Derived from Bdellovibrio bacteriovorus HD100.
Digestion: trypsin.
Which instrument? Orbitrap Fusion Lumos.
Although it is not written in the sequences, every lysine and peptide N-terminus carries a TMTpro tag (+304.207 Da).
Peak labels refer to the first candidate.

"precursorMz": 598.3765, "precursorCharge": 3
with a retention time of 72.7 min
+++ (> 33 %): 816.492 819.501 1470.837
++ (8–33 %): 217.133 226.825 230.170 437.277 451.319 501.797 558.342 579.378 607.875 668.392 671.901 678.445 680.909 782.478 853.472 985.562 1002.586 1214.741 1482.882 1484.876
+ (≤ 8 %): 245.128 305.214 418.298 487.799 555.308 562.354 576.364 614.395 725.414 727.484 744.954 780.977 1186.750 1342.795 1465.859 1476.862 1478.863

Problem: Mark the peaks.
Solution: y1 451.319, y2 579.378, y3 678.445, b1 418.298, b5^2+ 437.277, b6 1002.586, b6^2+ 501.797, b7^2+ 558.342, b8 1214.741, b8^2+ 607.875, b9 1342.795, b9^2+ 671.901, y2-NH3 562.354, b3-NH3 614.395, b4-NH3 727.484, b6-NH3 985.562, a8 1186.750, tag ion 305.214

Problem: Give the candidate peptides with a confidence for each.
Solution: LGRLEEIVQK
Chance of being right: 99%

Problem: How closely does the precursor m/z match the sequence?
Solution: Using the theoretical m/z of 598.3762, one obtains an error of +0.5 ppm.

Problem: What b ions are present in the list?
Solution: b1, b5, b6, b7, b8 and b9.